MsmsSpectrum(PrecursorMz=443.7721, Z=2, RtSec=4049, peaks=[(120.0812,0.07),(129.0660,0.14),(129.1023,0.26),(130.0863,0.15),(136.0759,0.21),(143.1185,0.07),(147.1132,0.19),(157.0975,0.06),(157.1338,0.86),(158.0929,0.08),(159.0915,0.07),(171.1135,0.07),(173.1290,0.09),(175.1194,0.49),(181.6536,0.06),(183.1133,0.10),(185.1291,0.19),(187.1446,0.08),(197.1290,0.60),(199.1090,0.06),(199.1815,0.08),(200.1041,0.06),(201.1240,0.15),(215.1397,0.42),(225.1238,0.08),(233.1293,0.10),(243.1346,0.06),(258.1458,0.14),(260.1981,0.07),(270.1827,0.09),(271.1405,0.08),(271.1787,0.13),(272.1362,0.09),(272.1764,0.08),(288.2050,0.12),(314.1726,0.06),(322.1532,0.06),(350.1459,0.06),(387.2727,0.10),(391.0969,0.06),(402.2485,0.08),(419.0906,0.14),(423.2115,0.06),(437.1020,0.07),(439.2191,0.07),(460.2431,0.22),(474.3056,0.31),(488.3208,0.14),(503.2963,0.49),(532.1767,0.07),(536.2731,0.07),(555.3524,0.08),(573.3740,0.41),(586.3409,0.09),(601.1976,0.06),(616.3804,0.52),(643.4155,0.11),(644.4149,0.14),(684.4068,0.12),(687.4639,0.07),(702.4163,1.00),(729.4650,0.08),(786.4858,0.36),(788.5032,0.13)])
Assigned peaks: [(702.42, "y6+"), (157.13, "a2+"), (175.12, "y1+"), (573.37, "y5+"), (474.31, "y4+"), (185.13, "b2+"), (271.18, "y2-NH3+"), (684.41, "y6-H2O+"), (288.21, "y2+"), (387.27, "y3+"), (158.09, "y1-NH3+"), (314.17, "b3+")]
Candidate sequences:
  AIEVSVLR - very high, 99%
Precursor mass error: +1.4 ppm; Bonds covered: 6 of 7; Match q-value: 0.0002; Organism: Mycobacterium tuberculosis; Observed mass: 885.530 Da

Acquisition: The biological source of the sample is Mycobacterium tuberculosis H37Rv. The peptides result from digestion with trypsin. The instrument in this experiment was Orbitrap Eclipse.